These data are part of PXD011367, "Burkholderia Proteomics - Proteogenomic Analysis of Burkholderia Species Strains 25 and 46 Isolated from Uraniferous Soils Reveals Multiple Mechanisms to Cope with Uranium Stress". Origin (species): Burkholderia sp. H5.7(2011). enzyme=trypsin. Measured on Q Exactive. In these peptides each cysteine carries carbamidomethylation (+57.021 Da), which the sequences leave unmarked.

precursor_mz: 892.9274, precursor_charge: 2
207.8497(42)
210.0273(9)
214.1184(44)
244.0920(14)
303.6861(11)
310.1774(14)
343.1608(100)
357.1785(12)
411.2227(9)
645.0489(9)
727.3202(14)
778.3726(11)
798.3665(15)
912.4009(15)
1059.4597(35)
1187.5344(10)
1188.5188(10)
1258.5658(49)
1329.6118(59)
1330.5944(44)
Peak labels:
- 310.1774: y2 +YK
- 727.3202: y6
- 798.3665: y7 +A
- 912.4009: y8 +N
- 1059.4597: y9 +F
- 1187.5344: y10 +Q
- 214.1184: b2 +VN
Possible peptides: {"VNAIAEQFNASQSDYK": 0.90}
PTMs: none
Chemical formula: C77H117N21O28
Mass error: +1.4 ppm
Cleavages seen: 7 of 15
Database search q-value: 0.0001
Neutral mass: 1783.840 Da